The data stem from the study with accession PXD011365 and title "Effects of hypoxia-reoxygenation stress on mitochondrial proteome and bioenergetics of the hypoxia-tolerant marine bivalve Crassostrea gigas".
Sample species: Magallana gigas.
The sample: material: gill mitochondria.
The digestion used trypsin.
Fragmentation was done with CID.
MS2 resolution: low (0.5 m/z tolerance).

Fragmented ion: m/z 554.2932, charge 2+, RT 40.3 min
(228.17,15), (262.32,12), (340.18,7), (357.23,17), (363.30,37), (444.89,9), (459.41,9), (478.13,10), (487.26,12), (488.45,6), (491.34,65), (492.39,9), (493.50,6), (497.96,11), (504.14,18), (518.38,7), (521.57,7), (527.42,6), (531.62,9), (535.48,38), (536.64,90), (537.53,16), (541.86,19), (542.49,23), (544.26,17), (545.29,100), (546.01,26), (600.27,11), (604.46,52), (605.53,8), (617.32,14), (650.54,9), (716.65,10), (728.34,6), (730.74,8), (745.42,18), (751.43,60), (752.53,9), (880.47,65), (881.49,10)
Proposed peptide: LNEFLQTSR
Assignment confidence: 99%
Modified residues: none | Formula: C48H78N14O16 | Share of listed intensity explained: 63% | Cleavages seen: 7 of 8 | Taxon: Magallana gigas | Neutral mass: 1106.572 Da | Residues the ladder does not order: S8-R9
Peak annotations:
m/z 262.32: y2
m/z 363.30: y3
m/z 491.34: y4
m/z 604.46: y5
m/z 751.43: y6
m/z 880.47: y7
m/z 497.96: y8^2+
m/z 228.17: b2
m/z 357.23: b3
m/z 504.14: b4
m/z 617.32: b5
m/z 745.42: b6
m/z 340.18: b3-NH3
m/z 487.26: b4-NH3
m/z 600.27: b5-NH3
m/z 728.34: b6-NH3
m/z 545.29: p-H2O^2+
m/z 492.39: y4 isotope
m/z 605.53: y5 isotope
m/z 752.53: y6 isotope
m/z 881.49: y7 isotope